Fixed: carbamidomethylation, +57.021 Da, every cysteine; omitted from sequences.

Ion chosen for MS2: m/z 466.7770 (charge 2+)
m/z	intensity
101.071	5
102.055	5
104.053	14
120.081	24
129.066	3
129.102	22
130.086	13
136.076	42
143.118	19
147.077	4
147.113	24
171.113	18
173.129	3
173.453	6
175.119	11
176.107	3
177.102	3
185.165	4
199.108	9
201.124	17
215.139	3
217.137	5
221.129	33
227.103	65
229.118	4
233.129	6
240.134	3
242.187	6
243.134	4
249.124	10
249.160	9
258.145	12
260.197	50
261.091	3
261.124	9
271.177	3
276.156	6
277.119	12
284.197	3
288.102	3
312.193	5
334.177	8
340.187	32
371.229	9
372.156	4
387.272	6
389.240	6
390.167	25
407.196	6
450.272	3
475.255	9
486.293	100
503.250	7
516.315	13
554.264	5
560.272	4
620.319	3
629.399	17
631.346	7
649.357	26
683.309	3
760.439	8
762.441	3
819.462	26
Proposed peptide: IGIYPEIK
ID confidence: high
Modifications: none
Calculated mass: 931.5379 Da
Precursor mass error: +1.7 ppm
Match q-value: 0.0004
Protein's organism: Fusobacterium nucleatum
Order taken from the database: none
What each peak is:
- 147.113: y1
- 260.197: y2
- 389.240: y3
- 486.293: y4
- 649.357: y5
- 762.441: y6
- 819.462: y7
- 171.113: b2
- 284.197: b3
- 129.102: y1-H2O
- 130.086: y1-NH3
- 242.187: y2-H2O
- 371.229: y3-H2O
- 631.346: y5-H2O
- 143.118: a2
- 199.108: internal-PE-CO
- 215.139: internal-EI-CO
- 227.103: internal-PE
- 233.129: internal-YP-CO
- 243.134: internal-EI
- 261.124: internal-YP
- 334.177: internal-GIY
- 340.187: internal-PEI
- 372.156: internal-YPE-H2O
- 390.167: internal-YPE
- 503.250: internal-IYPE
- 102.055: E immonium
- 136.076: Y immonium
Further peaks fit a co-eluting peptide: SSMLEVIR (2+), giving y1 175.119, y3 387.272, y4 516.315, y5 629.399, y6 760.439

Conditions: Source organism: Fusobacterium nucleatum subsp. nucleatum ATCC 23726. Sample details: strain: ATCC 23726; material: cells; genome: NZ_CP028109.1. The peptides result from digestion with trypsin. Instrument = Orbitrap Fusion; fragmentation = HCD.